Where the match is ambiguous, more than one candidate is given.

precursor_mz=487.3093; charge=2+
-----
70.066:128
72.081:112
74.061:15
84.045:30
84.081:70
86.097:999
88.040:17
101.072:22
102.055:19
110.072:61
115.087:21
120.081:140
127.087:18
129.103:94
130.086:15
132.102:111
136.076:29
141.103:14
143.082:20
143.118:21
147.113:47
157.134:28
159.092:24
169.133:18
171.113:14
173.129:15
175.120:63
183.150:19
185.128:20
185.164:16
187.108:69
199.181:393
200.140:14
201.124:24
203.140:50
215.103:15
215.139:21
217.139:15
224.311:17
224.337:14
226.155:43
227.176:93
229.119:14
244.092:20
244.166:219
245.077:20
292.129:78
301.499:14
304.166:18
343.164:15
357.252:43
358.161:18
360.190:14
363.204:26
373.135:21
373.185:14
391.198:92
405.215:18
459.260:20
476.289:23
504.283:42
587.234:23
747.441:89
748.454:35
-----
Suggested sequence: LLSGFVLPK
ID confidence: 98%
PTMs: none
Precursor mass error: +3.3 ppm
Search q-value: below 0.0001
Protein's organism: Streptomyces peucetius
Observed mass: 972.604 Da
Stretches of unproven order: S3-V6
What each peak is:
  86.097 Imm-L/I
  199.181 a2
  244.166 y2
  120.081 Imm-F
  70.066 Imm-P
  72.081 Imm-V
  129.103 y1-H2O
  227.176 b2
  391.198 internal-SGFV
  747.441 y7
  292.129 internal-SGF
  84.081 Imm-K-NH3
  147.113 y1
  226.155 y2-H2O
  357.252 y3
  201.124 internal-LS
  405.215 internal-LSGF
  304.166 internal-GFV
  173.129 internal-LS-CO
  130.086 y1-NH3

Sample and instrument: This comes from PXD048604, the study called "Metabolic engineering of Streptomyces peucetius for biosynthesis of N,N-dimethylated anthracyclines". Species: Streptomyces peucetius subsp. caesius. Proteins were digested with trypsin. Precursors were fragmented using HCD; instrument: Q Exactive HF.